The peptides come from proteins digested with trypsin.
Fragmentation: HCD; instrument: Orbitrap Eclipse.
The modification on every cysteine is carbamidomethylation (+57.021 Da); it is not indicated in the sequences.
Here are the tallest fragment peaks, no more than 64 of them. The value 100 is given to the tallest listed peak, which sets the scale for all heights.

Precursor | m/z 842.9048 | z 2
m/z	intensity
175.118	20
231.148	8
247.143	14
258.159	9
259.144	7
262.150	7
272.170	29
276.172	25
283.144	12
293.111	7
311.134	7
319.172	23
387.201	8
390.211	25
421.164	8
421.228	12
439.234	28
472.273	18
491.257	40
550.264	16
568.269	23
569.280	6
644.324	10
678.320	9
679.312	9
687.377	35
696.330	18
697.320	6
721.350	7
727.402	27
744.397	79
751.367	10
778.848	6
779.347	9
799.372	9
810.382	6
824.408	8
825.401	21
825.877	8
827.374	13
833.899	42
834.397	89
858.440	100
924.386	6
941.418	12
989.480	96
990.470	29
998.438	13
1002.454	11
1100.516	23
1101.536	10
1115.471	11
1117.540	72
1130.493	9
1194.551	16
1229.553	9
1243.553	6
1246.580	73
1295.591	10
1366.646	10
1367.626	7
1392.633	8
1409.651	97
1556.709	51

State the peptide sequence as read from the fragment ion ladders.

Taking the precursor at m/z 842.9048 with its charge of 2+, we get a neutral mass of 1683.795 Da.

y series, reading in from the C-terminus, initial value water plus a proton (19.018):
y1 175.118: +156.100 = R
y2 262.150: +87.032 = S
y3 319.172: +57.022 = G
y4 390.211: +71.039 = A
y5 491.257: +101.046 = T
y7 687.377: +196.120 = possibly P + V (order not shown)
y8 744.397: +57.020 = G
y9 858.440: +114.043 = N
y10 989.480: +131.040 = M
y11 1117.540: +128.060 = Q
y12 1246.580: +129.040 = E
y13 1409.651: +163.071 = Y
y14 1556.709: +147.058 = F
MH+ exceeds the last y ion by 128.09, corresponding to K

Starting from a proton (1.007), the b series reads from the N-terminus:
b2 276.172: +275.165 = possibly F + K (order not shown)
b3 439.234: +163.062 = Y
b4 568.269: +129.035 = E
b5 696.330: +128.061 = Q
b6 827.374: +131.044 = M
b7 941.418: +114.044 = N
b8 998.438: +57.020 = G
b10 1194.551: +196.113 = possibly P + V (order not shown)
b12 1366.646: +172.095 = possibly A + T (order not shown)
Difference between MH+ less water and the last b ion: 300.15 = a stretch that the mass alone does not identify

These singly charged ions give only part of the sequence: KFYEQMNG<196.113>TAGSR.

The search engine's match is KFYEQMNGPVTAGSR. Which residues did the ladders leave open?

196.113 = PV (calculated 196.121)
The peptide's calculated mass is 1683.804 Da.

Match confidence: 99%
Interpreted peaks: 175.118: y1 +R | 262.150: y2 +S | 319.172: y3 +G | 390.211: y4 +A | 491.257: y5 +T | 687.377: y7 +PV | 744.397: y8 +G | 858.440: y9 +N | 989.480: y10 +M | 1117.540: y11 +Q | 1246.580: y12 +E | 1409.651: y13 +Y | 1556.709: y14 +F | 276.172: b2 +KF | 439.234: b3 +Y | 568.269: b4 +E | 696.330: b5 +Q | 827.374: b6 +M | 941.418: b7 +N | 998.438: b8 +G | 1194.551: b10 +PV | 1366.646: b12 +TA | 1100.516: y11-NH3 | 1229.553: y12-NH3 | 258.159: b2-H2O | 259.144: b2-NH3 | 550.264: b4-H2O | 678.320: b5-H2O | 679.312: b5-NH3 | 924.386: b7-NH3 | 833.899: precursor-H2O++ | 834.397: precursor-NH3++ | 293.111: internal YE